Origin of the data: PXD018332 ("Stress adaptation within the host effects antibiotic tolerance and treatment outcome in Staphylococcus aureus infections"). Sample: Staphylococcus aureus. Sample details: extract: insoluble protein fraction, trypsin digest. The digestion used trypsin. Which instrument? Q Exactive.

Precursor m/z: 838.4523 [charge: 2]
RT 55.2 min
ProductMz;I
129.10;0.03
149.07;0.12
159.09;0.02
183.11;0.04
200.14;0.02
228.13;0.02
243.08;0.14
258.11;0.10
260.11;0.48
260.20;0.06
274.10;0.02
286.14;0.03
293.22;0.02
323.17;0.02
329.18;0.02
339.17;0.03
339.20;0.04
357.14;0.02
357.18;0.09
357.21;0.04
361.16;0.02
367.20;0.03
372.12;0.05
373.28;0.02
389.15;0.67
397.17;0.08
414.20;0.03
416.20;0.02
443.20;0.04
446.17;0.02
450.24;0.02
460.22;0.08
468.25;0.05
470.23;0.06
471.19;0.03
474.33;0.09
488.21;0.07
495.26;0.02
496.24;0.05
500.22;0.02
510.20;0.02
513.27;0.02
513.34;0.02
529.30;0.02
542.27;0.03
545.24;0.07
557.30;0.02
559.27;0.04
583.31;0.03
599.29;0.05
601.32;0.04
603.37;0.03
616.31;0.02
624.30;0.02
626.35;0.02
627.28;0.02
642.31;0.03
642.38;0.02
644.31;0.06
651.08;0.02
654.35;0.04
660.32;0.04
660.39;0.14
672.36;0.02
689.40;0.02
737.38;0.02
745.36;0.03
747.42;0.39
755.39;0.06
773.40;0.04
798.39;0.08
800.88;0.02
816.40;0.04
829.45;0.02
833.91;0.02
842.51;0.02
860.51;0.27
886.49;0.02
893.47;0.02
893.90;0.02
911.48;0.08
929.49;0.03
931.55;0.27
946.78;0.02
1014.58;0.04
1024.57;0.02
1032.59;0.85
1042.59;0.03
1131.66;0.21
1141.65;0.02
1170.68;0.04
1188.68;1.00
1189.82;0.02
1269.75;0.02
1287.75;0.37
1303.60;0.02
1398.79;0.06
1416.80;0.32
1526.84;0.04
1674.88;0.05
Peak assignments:
* 260.20 = y2
* 373.28 = y3
* 474.33 = y4
* 603.37 = y5
* 660.39 = y6
* 747.42 = y7
* 860.51 = y8
* 931.55 = y9
* 1032.59 = y10
* 1131.66 = y11
* 1188.68 = y12
* 1287.75 = y13
* 1416.80 = y14
* 260.11 = b2
* 389.15 = b3
* 488.21 = b4
* 545.24 = b5
* 644.31 = b6
* 745.36 = b7
* 129.10 = y1-H2O
* 642.38 = y6-H2O
* 842.51 = y8-H2O
* 1014.58 = y10-H2O
* 1170.68 = y12-H2O
* 1269.75 = y13-H2O
* 1398.79 = y14-H2O
* 1526.84 = y15-H2O
* 243.08 = b2-NH3
* 372.12 = b3-NH3
* 471.19 = b4-NH3
* 627.28 = b6-NH3
* 361.16 = a3
* 460.22 = a4
* 616.31 = a6
* 829.45 = p-H2O²⁺
* 258.11 = int(QE)
* 274.10 = int(SGE)
* 286.14 = int(EVG)
* 329.18 = int(GVTA)
* 339.17 = int(QEV-H2O)
* 357.18 = int(QEV)
* 357.21 = int(VGVT)
* 414.20 = int(QEVG)
Leading candidate: MQEVGVTAISGETIIK
Reliability: very high
Lower-ranked matches: none found
PTMs: none
Molecular formula: C72H126N18O25S
Mass error: +2.3 ppm
Explained intensity: 78%
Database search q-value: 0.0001
Source protein: Alanine dehydrogenase 1 (ald1, P63478)
Taxon: Staphylococcus aureus
Precursor neutral mass: 1674.890 Da
Order not fixed by the main ion series: M1-Q2, I15-K16